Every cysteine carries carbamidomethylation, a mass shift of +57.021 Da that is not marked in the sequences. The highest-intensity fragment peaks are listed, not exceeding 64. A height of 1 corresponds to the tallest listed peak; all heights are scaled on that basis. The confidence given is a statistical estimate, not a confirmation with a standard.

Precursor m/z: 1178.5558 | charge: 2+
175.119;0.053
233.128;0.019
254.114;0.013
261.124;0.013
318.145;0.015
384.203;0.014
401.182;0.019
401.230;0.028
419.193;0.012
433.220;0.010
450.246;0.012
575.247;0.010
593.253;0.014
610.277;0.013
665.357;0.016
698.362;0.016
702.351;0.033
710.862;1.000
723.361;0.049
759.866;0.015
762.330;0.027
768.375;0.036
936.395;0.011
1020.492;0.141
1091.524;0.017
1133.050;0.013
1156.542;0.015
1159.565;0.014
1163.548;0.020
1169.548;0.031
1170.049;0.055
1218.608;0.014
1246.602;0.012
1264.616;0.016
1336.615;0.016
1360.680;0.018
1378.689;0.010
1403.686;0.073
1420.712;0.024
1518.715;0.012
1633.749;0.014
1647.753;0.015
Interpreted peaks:
175.119 → y1+ +R
450.246 → y4+ +FGA
610.277 → y5+ +C
723.361 → y6+ +L
1020.492 → y9+ +PAE
1420.712 → y12+ +PFR
710.862 → y12++
768.375 → y13++ +D
1091.524 → y19++
593.253 → b6+
936.395 → b9+ +VED
1336.615 → b12+ +PFR
1633.749 → b15+ +PAE
433.220 → y4-NH3+
1159.565 → y10-NH3+
1403.686 → y12-NH3+
702.351 → y12-NH3++
1518.715 → y13-NH3+
759.866 → y13-NH3++
1647.753 → y14-NH3+
254.114 → b3-H2O+
575.247 → b6-H2O+
1169.548 → prec-H2O++
1170.049 → prec-NH3++
233.128 → int PY-CO
261.124 → int PY
318.145 → int PYG
401.230 → int PFR
419.193 → int PYGT
698.362 → int PFRPAE
Candidate: SSPYGTVEDPFRPAELCFGAR (90%)
Modifications: only the fixed ones; Molecular formula: C104H154N28O33S; Calculated mass: 2355.0954 Da; Matched intensity: 90%; Bonds covered: 9 of 20; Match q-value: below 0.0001; Neutral mass: 2355.097 Da

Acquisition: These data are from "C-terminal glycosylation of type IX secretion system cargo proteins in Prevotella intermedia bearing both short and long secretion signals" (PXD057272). The biological material was derived from Prevotella intermedia ATCC 25611 = DSM 20706. The sample: strain: ATCC 25611; medium: brain-heart infusion and tryptic soy broth with hemin, vitamin K and cysteine; time: 24 h growth. The digest was prepared with trypsin. Spectra were acquired on Orbitrap Fusion Lumos.